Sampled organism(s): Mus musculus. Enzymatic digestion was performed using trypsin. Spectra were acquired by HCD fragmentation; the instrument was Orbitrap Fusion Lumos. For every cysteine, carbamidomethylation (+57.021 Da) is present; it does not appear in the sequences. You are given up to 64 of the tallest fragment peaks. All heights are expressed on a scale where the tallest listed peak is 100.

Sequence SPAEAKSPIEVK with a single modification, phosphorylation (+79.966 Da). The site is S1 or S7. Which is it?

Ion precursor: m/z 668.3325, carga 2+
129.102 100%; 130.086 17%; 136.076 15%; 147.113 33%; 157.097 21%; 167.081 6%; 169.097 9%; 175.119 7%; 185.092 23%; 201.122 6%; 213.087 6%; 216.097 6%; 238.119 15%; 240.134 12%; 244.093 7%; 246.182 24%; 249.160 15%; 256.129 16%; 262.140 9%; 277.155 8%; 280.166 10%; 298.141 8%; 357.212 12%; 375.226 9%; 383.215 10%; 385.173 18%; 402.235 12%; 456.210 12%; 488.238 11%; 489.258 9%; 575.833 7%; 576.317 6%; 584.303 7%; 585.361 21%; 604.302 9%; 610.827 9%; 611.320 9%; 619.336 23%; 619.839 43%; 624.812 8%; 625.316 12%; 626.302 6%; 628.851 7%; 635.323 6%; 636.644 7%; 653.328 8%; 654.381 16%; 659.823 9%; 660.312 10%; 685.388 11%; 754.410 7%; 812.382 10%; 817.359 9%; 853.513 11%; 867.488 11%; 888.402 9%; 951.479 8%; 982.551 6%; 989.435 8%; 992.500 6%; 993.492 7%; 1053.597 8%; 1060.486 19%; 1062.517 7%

The observation of b2 at 185.092, b3 at 256.129 and b4 at 385.173 is consistent with S7 and inconsistent with S1. The site is S7: SPAEAKS(+79.97)PIEVK.

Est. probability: 0.99
Peak assignments:
129.102,y1-18
130.086,y1-17
147.113,y1
157.097,a2
167.081,b2-18
169.097,int(PA)
185.092,b2
238.119,b3-18
246.182,y2
256.129,b3
298.141,int(PAE)
357.212,y3-18
375.226,y3
385.173,b4
456.210,b5
575.833,y11-98^2
584.303,b6
585.361,y5
619.336,prec-98^2
624.812,y11^2
625.316,y11^2+i
653.328,b7-98
654.381,y6-98
659.823,prec-17^2
853.513,y8-98
951.479,y8
982.551,y9-98
992.500,b10-98
1053.597,y10-98
1062.517,y9-18